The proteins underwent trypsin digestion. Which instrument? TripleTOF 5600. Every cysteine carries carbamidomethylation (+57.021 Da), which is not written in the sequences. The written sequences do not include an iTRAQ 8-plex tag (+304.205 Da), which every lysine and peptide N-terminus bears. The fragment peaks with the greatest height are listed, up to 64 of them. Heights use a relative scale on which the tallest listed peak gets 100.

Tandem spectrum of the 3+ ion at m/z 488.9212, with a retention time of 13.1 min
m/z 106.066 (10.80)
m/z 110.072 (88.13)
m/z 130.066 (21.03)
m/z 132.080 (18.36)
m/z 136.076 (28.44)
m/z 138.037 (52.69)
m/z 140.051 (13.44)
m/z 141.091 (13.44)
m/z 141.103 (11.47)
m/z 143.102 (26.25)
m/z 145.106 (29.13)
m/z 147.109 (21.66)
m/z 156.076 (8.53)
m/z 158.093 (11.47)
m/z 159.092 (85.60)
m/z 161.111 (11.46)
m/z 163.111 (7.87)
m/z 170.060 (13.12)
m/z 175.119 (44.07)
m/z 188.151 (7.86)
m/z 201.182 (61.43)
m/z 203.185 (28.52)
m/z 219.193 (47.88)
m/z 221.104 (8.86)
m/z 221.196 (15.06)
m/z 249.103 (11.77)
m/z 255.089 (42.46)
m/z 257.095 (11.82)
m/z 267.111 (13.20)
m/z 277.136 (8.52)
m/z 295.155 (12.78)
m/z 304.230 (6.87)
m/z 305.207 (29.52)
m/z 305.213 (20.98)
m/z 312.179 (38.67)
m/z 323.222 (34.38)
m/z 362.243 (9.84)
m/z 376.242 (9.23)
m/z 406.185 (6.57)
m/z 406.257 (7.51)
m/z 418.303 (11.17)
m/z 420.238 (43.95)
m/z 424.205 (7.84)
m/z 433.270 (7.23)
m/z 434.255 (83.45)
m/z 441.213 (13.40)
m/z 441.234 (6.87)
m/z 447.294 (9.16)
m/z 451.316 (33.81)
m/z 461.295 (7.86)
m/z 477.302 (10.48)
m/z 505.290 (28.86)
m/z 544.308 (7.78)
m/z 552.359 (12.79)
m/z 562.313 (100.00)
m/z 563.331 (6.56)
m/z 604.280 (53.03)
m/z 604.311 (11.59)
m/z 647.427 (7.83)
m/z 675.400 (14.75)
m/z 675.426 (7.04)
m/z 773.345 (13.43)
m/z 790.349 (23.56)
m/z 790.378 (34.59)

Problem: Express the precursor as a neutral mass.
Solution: (m/z − 1.00728) × 3 = 1463.742 Da.

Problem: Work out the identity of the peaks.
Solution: y1 (175.119); y2 (312.179); y3 (441.213); y4 (604.280); y5 (790.349); b1 (434.255); b2 (505.290); b3 (562.313); b4 (675.400); y1-NH3 (158.093); y2-NH3 (295.155); y5-NH3 (773.345); b3-H2O (544.308); a1 (406.257); a2 (477.302); imm H (110.072); imm Y (136.076); imm W (159.092); cleaved tag (305.213)

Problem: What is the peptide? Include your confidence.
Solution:
1) EAGIWYEHR [99%]

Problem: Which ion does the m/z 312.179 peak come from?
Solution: Ion: y2. m/z: 312.179. Corresponds to the last 2 residues (HR), charge 1+.